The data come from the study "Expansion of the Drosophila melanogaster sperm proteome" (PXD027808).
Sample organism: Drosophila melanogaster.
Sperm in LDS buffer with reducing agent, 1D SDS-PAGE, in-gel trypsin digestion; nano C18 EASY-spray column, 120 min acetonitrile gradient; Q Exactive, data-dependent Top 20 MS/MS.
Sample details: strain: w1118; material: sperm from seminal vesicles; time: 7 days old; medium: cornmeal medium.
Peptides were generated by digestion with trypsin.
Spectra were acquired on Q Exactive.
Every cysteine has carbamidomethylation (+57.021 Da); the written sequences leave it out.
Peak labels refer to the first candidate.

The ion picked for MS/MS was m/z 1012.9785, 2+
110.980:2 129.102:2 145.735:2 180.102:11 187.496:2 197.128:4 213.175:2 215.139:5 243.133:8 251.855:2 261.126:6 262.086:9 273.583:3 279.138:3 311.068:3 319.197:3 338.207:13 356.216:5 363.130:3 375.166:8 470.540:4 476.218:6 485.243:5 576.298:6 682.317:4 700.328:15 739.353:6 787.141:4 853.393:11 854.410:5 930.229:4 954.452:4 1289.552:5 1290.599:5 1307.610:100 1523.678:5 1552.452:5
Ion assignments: 129.102 is y1-18 | 215.139 is a2 | 243.133 is b2 | 261.126 is int. LM(+15.99) | 262.086 is int. M(+15.99)N | 319.197 is y3 | 338.207 is b3-18 | 356.216 is b3 | 363.130 is int. M(+15.99)NT | 375.166 is int. LM(+15.99)N | 476.218 is int. LM(+15.99)NT | 485.243 is b4-18 | 576.298 is y5 | 700.328 is b6-18 | 739.353 is y6 | 853.393 is y7 | 1290.599 is y11-17 | 1307.610 is y11
What it could be:
* EILM(+15.99)NTPDEINYEQTAK (probable)
Mods: oxidation on M4
Molecular formula: C86H137N21O33S
Precursor neutral mass: 2023.942 Da
Order not shown by the fragments: E1-I2, M4-T6, P7-I10, E13-Q14, T15-K17